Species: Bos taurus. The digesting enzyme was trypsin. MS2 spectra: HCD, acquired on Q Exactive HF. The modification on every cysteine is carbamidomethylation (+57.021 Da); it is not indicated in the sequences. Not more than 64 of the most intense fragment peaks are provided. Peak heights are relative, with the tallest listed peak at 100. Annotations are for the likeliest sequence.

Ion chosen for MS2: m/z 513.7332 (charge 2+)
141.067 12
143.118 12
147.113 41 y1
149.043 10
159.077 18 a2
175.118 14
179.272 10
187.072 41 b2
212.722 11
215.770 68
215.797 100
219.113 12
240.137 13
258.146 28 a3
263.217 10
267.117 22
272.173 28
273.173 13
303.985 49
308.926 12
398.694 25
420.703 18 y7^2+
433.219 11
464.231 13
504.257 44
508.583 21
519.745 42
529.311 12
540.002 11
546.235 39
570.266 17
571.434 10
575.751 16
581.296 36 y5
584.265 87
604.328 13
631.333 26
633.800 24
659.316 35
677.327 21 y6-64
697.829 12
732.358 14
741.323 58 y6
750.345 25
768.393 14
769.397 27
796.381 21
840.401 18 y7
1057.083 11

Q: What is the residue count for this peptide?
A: Its length is 9 residues.

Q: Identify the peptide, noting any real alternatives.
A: GEVCSM[Oxidation]ISK, confident, 98%

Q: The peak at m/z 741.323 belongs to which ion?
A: That peak, m/z 741.323, is y6: the last 6 residues (CSMISK), charge 1+.

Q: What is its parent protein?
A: Centromere/kinetochore protein zw10 homolog (ZW10, A0AAF6DLP6), residues 36 to 44.

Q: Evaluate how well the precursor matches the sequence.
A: Computed m/z 513.7334, giving -0.3 ppm error.